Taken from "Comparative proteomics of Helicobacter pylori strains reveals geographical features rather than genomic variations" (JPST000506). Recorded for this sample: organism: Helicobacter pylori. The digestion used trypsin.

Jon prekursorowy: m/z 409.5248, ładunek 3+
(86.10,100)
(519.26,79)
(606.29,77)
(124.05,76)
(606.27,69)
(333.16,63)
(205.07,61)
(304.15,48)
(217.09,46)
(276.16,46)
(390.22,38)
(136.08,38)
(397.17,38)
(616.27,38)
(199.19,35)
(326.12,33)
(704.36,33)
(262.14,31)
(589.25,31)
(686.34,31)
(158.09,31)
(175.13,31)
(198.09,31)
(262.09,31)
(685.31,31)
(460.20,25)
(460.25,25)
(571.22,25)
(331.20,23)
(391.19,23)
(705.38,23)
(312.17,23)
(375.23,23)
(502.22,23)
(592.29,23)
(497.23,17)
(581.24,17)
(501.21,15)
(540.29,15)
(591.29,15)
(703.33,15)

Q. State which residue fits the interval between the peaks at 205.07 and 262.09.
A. The peaks are 57.02 apart, matching glycine (G) with residue mass 57.02.

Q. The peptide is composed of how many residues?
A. It has 11 residues.

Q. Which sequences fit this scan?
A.
#1 GM(ox)GYVPSENTR | very high

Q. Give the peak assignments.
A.
ion	m/z
y_2	276.16
y_3	390.22
y_4	519.26
y_5	606.29
y_6	703.33
b_2	205.07
b_3	262.09
y_1-NH3	158.09
y_4-NH3	502.22
y_5-NH3	589.25
y_6-H2O	685.31
y_6-NH3	686.34

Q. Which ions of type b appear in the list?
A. b2 and b3.

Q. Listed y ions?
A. y2, y3, y4, y5 and y6.